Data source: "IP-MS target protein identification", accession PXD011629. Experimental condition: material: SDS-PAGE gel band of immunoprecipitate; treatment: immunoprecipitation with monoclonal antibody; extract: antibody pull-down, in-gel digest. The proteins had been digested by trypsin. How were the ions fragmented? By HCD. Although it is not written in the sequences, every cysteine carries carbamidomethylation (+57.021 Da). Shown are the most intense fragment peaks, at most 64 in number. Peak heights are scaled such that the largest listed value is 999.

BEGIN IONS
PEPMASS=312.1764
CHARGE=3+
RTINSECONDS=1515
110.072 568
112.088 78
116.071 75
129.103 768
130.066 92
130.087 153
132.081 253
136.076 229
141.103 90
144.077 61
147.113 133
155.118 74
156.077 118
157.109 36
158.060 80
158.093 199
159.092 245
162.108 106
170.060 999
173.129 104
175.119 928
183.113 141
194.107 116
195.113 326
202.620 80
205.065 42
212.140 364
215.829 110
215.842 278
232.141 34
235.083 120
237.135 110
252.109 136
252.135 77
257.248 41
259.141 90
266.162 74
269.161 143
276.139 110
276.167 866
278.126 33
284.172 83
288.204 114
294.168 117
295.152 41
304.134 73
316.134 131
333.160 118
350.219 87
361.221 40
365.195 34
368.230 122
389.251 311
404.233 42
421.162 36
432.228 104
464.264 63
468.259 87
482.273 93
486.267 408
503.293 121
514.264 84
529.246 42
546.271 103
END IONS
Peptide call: KM[Oxidation]GVNLTR 99%
Mods: oxidation on M2; Intensity explained: 40%; Backbone bonds with an ion: 6 of 7; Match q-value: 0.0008; Source protein: Pyrroline-5-carboxylate reductase 2 (PYCR2, Q96C36); Stretches of unproven order: K1-M2
Matched peaks: 175.119: y1 | 276.167: y2 | 486.267: y4-NH3 | 212.140: b2-CH4SO | 389.251: y3 | 158.093: y1-NH3 | 269.161: b3-CH4SO | 316.134: b3-NH3 | 368.230: b4-CH4SO | 503.293: y4 | 333.160: b3 | 276.139: b2 | 432.228: b4 | 546.271: b5 | 482.273: b5-CH4SO | 259.141: y2-NH3 | 112.088: immonium R-NH3 | 304.134: internal M[Oxidation]GV | 529.246: b5-NH3 | 404.233: a4 | 157.109: y1-H2O